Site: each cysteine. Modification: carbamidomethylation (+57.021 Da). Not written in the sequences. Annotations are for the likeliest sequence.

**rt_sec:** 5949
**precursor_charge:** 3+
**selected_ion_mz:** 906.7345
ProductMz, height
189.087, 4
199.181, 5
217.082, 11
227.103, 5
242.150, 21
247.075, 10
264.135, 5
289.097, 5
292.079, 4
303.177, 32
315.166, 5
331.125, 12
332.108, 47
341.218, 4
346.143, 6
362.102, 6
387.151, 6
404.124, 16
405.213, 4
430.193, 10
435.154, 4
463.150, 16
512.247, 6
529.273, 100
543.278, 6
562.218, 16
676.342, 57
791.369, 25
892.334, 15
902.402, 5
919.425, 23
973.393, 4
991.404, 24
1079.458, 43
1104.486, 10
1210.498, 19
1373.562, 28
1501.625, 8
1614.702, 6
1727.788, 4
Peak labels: 303.18 [y(2) +QR], 529.27 [y(4) +PE], 676.34 [y(5) +F], 791.37 [y(6) +D], 919.43 [y(7) +Q], 1079.46 [y(8) +C], 1210.50 [y(9) +M], 1373.56 [y(10) +Y], 1501.63 [y(11) +Q], 1614.70 [y(12) +L], 1727.79 [y(13) +I], 217.08 [b(2) +TD], 332.11 [b(3) +D], 463.15 [b(4) +M], 562.22 [b(5) +V], 892.33 [b(8) +DSQ], 991.40 [b(9) +V], 1104.49 [b(10) +I], 512.25 [y(4)-NH3], 902.40 [y(7)-NH3], 973.39 [b(9)-H2O], 189.09 [a(2)], 435.15 [a(4)], 227.10 [PE internal], 242.15 [LQ internal], 247.08 [DM internal], 289.10 [CQ internal], 292.08 [MC internal], 315.17 [SQV internal], 331.13 [DSQ internal], 341.22 [QVI internal], 346.14 [DMV internal], 362.10 [DDM internal], 404.12 [CQD internal], 405.21 [LQY internal], 430.19 [VDSQ internal]
Proposed sequence: TDDMVDSQVILQYMCQDFPEQR, 99%
PTMs: only the fixed ones | Formula: C114H176N30O41S3 | Calculated monoisotopic mass: 2717.1771 Da | Precursor mass error: +1.7 ppm | Backbone bonds with an ion: 16 of 21 | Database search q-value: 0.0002 | Residues the ladder does not order: T1-D2, D6-Q8, P19-E20, Q21-R22

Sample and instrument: Digestion: trypsin. Instrument used: Q Exactive.